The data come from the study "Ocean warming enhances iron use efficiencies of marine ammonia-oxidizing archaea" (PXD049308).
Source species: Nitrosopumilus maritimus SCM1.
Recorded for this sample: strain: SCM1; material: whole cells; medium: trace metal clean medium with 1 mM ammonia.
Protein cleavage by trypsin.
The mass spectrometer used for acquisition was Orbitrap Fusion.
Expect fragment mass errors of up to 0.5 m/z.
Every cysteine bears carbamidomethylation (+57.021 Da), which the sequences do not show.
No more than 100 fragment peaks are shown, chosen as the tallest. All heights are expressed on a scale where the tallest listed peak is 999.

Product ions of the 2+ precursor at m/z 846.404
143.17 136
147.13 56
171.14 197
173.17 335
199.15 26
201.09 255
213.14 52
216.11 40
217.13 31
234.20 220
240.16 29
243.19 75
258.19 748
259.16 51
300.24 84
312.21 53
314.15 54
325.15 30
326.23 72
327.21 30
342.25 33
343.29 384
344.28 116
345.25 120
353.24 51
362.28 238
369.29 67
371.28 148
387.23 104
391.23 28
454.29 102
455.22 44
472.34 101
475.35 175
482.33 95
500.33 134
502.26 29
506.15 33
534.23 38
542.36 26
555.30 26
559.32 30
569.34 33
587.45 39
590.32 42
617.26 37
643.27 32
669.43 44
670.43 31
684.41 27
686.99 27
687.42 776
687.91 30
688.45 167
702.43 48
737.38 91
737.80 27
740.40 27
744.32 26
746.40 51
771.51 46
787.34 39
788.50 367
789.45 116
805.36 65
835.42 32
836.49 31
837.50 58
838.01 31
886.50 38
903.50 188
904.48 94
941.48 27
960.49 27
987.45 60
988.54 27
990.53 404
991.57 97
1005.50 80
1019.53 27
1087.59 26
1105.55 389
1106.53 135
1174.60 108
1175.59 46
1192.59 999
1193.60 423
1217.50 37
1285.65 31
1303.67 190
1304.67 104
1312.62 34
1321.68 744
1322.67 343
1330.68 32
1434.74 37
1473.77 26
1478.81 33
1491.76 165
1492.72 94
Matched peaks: 147.13 (y1 +K), 234.20 (y2 +S), 362.28 (y3 +Q), 475.35 (y4 +I), 590.32 (y5 +D), 687.42 (y6 +P), 788.50 (y7 +T), 903.50 (y8 +D), 990.53 (y9 +S), 1105.55 (y10 +D), 1192.59 (y11 +S), 1321.68 (y12 +E), 1434.74 (y13 +L), 1491.76 (y14 +G), 746.40 (y14++), 201.09 (b2 +SL), 258.19 (b3 +G), 371.28 (b4 +L), 500.33 (b5 +E), 587.45 (b6 +S), 702.43 (b7 +D), 789.45 (b8 +S), 904.48 (b9 +D), 1005.50 (b10 +T), 1217.50 (b12 +PD), 1330.68 (b13 +I), 216.11 (y2-H2O), 345.25 (y3-NH3), 669.43 (y6-H2O), 1087.59 (y10-H2O), 1174.60 (y11-H2O), 1303.67 (y12-H2O), 1473.77 (y14-H2O), 737.38 (y14-H2O++), 240.16 (b3-H2O), 353.24 (b4-H2O), 482.33 (b5-H2O), 569.34 (b6-H2O), 684.41 (b7-H2O), 987.45 (b10-H2O), 1312.62 (b13-H2O), 173.17 (a2), 343.29 (a4), 472.34 (a5), 559.32 (a6), 837.50 (prec-H2O++), 988.54 (b10-H2O isotope), 991.57 (y9 isotope), 1106.53 (y10 isotope), 1193.60 (y11 isotope), 1304.67 (y12-H2O isotope), 1322.67 (y12 isotope), 1492.72 (y14 isotope)
Proposed peptide: SLGLESDSDTPDIQSK, probability 0.99
Calculated mass: 1690.7897 Da
Bonds covered: 14 of 15
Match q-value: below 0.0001
From protein: Rhodanese domain protein (Nmar_0680, A9A487)
Protein positions: 112-127
Organism: Nitrosopumilus maritimus
Order not shown by the fragments: S1-L2